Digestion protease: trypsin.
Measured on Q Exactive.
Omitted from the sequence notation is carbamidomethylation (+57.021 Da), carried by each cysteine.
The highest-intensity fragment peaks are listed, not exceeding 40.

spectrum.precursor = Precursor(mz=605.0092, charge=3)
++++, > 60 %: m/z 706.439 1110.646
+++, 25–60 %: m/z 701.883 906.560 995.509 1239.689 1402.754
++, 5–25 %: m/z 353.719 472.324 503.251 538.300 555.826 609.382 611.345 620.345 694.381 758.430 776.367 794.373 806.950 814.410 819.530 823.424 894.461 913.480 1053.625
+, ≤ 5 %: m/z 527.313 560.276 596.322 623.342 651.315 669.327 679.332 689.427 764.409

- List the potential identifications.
  TVPIYEGFSLPHAILR, probability 0.99

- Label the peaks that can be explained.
  353.719 = y(6)²⁺ | 472.324 = y(4) | 503.251 = internal PIYE | 527.313 = y(9)²⁺ | 538.300 = y(14)³⁺ | 555.826 = y(10)²⁺ | 560.276 = internal PIYEG | 609.382 = y(5) | 611.345 = y(11)-H2O²⁺ | 620.345 = y(11)²⁺ | 701.883 = y(12)²⁺ | 706.439 = y(6) | 758.430 = y(13)²⁺ | 806.950 = y(14)²⁺ | 819.530 = y(7) | 906.560 = y(8) | 1053.625 = y(9) | 1110.646 = y(10) | 1239.689 = y(11) | 1402.754 = y(12)